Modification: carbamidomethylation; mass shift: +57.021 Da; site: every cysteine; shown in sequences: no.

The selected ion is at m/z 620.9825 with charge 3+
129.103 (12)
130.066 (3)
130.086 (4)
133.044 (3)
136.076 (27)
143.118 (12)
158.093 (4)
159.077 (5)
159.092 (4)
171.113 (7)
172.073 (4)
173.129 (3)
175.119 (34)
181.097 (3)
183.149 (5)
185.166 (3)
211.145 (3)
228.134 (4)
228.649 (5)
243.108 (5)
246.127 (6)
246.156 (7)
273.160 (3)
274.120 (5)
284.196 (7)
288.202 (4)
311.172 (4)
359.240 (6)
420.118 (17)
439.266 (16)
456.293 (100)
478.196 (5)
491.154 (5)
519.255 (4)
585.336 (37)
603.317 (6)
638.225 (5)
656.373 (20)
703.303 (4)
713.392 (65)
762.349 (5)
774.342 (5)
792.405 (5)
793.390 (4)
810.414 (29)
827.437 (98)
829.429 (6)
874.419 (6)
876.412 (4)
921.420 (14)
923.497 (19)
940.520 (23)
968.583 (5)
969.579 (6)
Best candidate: GLICSGDAFINGAEPLAR
Certainty: 0.99
Also possible: none in contention
Mods: only the fixed ones | Chemical formula: C80H129N23O26S | Mass error: +3.1 ppm | Backbone bonds with an ion: 13 of 17 | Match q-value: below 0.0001
Fragment matches:
129.103 (12) (?)
130.066 (3) (?)
130.086 (4) (?)
133.044 (3) (imm C(cam))
136.076 (27) (?)
143.118 (12) (a2)
158.093 (4) (y1-NH3)
159.077 (5) (?)
159.092 (4) (?)
171.113 (7) (b2)
172.073 (4) (internal NG)
173.129 (3) (?)
175.119 (34) (y1)
181.097 (3) (?)
183.149 (5) (internal PL-CO)
185.166 (3) (?)
211.145 (3) (internal PL)
228.134 (4) (internal IN)
228.649 (5) (y4++)
243.108 (5) (internal NGA)
246.127 (6) (internal IC-CO)
246.156 (7) (y2)
273.160 (3) (?)
274.120 (5) (internal IC)
284.196 (7) (b3)
288.202 (4) (?)
311.172 (4) (?)
359.240 (6) (y3)
420.118 (17) (internal CSGD)
439.266 (16) (y4-NH3)
456.293 (100) (y4)
478.196 (5) (?)
491.154 (5) (?)
519.255 (4) (?)
585.336 (37) (y5)
603.317 (6) (?)
638.225 (5) (?)
656.373 (20) (y6)
703.303 (4) (b7)
713.392 (65) (y7)
762.349 (5) (?)
774.342 (5) (b8)
792.405 (5) (?)
793.390 (4) (?)
810.414 (29) (y8-NH3)
827.437 (98) (y8)
829.429 (6) (?)
874.419 (6) (?)
876.412 (4) (?)
921.420 (14) (b9)
923.497 (19) (y9-NH3)
940.520 (23) (y9)
968.583 (5) (?)
969.579 (6) (?)

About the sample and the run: Digestion enzyme: trypsin. Run on Q Exactive HF, fragmented with HCD.